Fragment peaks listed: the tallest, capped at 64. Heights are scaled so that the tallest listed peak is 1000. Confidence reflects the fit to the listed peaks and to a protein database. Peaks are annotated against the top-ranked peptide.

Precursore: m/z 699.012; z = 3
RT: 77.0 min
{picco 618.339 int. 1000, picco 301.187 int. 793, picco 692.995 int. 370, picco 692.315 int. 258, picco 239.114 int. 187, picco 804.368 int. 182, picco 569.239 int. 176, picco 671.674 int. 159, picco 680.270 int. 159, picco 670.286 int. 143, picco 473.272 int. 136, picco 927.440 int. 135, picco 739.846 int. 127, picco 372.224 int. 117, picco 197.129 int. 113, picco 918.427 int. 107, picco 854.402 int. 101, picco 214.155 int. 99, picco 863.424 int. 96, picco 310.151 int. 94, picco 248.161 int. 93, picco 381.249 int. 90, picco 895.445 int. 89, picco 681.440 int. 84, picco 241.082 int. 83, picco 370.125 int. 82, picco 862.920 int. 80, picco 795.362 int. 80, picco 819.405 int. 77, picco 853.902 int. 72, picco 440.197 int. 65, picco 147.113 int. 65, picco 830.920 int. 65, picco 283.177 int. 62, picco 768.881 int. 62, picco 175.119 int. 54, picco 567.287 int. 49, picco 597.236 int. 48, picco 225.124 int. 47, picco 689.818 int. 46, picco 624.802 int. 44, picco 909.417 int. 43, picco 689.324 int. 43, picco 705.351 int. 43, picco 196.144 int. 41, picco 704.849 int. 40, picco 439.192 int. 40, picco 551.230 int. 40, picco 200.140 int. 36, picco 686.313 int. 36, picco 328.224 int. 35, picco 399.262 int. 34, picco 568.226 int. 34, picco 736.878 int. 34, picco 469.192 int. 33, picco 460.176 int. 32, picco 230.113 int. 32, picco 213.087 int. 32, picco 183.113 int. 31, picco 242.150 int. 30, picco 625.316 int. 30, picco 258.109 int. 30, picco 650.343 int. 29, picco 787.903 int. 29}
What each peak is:
m/z 147.113: y1
m/z 214.155: a2
m/z 225.124: b2-NH3
m/z 242.150: b2
m/z 704.849: y12++
m/z 705.351: y12++ M+1
m/z 736.878: y13-CH4SO++
m/z 768.881: y13++
m/z 819.405: y14++
m/z 830.920: y15-CH4SO++
m/z 854.402: y15-NH3++
m/z 862.920: y15++
m/z 863.424: y15++ M+1
m/z 895.445: y16-CH4SO++
m/z 909.417: b16-H2O++
m/z 927.440: y16++
Peptide call: QIESTQM[Oxidation]NTDRPVM[Oxidation]TALK
Estimated probability: 90%
Chemical formula: C85H147N25O32S2 | Monoisotopic mass: 2094.0085 Da | Share of listed intensity explained: 16% | Bonds covered: 6 of 17 | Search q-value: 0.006 | Neutral mass: 2094.014 Da | Residues the ladder does not order: Q1-I2, M7-L17

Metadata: The sample: organism: Synechococcus; treatment: cyanophage infection. Protease: trypsin. Which instrument and fragmentation? Q Exactive and HCD.